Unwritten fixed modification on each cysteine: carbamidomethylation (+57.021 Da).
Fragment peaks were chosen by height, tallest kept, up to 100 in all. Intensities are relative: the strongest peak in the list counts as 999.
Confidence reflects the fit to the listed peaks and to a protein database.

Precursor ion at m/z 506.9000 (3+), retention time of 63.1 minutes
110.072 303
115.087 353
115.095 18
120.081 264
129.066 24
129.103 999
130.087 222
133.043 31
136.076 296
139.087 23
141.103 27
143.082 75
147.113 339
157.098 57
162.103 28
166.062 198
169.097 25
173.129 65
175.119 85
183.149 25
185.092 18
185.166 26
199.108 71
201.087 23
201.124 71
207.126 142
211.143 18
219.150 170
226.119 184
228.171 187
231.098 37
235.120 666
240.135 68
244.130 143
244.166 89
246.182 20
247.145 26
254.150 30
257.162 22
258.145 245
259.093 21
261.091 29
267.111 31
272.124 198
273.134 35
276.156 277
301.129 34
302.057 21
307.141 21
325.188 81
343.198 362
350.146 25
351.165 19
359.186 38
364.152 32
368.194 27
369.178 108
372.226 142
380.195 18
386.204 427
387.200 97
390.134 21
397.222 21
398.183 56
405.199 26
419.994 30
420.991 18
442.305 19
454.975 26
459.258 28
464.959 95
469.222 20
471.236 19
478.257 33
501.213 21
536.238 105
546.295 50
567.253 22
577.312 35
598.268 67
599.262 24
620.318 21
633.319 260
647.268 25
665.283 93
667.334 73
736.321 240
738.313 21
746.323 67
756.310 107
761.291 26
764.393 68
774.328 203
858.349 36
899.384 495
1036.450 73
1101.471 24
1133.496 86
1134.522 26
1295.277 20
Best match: [Carbamyl]-VKDPHYAEMEEK
Estimated confidence: highly likely
Theoretical neutral mass: 1517.6820 Da
Explained intensity: 49%
Protein: Chromodomain-helicase-DNA-binding protein 3 (CHD3, Q12873)
Order not fixed by the main ion series: K2-D3
Peak identities:
  110.072 immonium H
  115.087 a1
  129.103 y1-H2O
  130.087 y1-NH3
  136.076 immonium Y
  143.082 b1
  147.113 y1
  185.092 b3-NH3++
  254.150 b2-NH3
  258.145 y2-H2O
  276.156 y2
  350.146 DPH internal
  364.152 YAE internal
  368.194 b3-H2O
  369.178 b3-NH3
  386.204 b3
  390.134 EME internal
  398.183 PHY internal
  405.199 y3
  469.222 PHYA internal
  501.213 HYAE internal
  536.238 y4
  567.253 y9++
  598.268 PHYAE internal
  620.318 b5
  647.268 y5-H2O
  665.283 y5
  736.321 y6
  899.384 y7
  1036.450 y8
  1133.496 y9

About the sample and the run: The biological source of the sample is Homo sapiens. Enzymatic digestion was performed using trypsin. The fragmentation method was HCD.